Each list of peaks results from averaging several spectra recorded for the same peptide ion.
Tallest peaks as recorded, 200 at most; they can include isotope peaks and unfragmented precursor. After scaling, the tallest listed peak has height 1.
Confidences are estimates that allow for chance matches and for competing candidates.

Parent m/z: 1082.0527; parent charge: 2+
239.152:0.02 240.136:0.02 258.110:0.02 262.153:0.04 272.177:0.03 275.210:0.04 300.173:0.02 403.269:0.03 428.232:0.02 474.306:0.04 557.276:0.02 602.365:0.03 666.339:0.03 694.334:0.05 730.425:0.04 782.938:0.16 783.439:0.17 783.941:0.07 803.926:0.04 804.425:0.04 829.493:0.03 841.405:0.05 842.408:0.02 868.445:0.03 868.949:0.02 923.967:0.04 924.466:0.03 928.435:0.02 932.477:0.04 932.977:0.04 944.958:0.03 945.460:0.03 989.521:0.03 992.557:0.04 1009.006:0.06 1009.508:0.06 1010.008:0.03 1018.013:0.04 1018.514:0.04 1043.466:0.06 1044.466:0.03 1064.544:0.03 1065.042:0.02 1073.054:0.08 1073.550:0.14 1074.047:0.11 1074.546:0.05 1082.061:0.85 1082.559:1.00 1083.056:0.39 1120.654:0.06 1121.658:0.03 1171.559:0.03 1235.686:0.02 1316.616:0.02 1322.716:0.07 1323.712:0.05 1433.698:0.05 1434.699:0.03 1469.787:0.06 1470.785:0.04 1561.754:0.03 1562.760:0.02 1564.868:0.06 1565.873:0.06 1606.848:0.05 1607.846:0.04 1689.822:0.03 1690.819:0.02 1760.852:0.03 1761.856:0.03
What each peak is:
y2: 275.210
y3: 403.269
y4: 474.306
y5: 602.365
y6: 730.425
y7: 829.493
y8: 992.557
y9: 1120.654
y10: 1235.686
y11: 1322.716
y12: 1469.787
y13: 1606.848
y13²⁺: 803.926
y14²⁺: 868.445
y15²⁺: 932.477
b2: 300.173
b3: 428.232
b4: 557.276
b5: 694.334
b6: 841.405
b7: 928.435
b8: 1043.466
b9: 1171.559
b11: 1433.698
b12: 1561.754
b13: 1689.822
b14: 1760.852
b15²⁺: 944.958
b16²⁺: 1009.006
y15-NH3²⁺: 923.967
b10-H2O: 1316.616
a2: 272.177
a5: 666.339
p-H2O²⁺: 1073.054
p-NH3²⁺: 1073.550
p²⁺: 1082.061
int. QE: 258.110
y13²⁺ iso1: 804.425
b6 iso1: 842.408
y14²⁺ iso1: 868.949
y15-NH3²⁺ iso1: 924.466
y15²⁺ iso1: 932.977
b15²⁺ iso1: 945.460
b16²⁺ iso1: 1009.508
b16²⁺ iso2: 1010.008
b8 iso1: 1044.466
p-NH3²⁺ iso1: 1074.047
p-NH3²⁺ iso2: 1074.546
p²⁺ iso1: 1082.559
p²⁺ iso2: 1083.056
y9 iso1: 1121.658
y11 iso1: 1323.712
b11 iso1: 1434.699
y12 iso1: 1470.785
b12 iso1: 1562.760
y13 iso1: 1607.846
b13 iso1: 1690.819
b14 iso1: 1761.856
Plausible peptides:
- WLQEHFSDKYVQQAQKK (confidence 98%)
Elemental formula: C99H147N27O28
Explained intensity: 85%
Protein match: Ribosomal RNA large subunit methyltransferase E (rlmE, P0C0R7)

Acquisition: Taxonomy: Escherichia coli. The peptide ions were fragmented by HCD.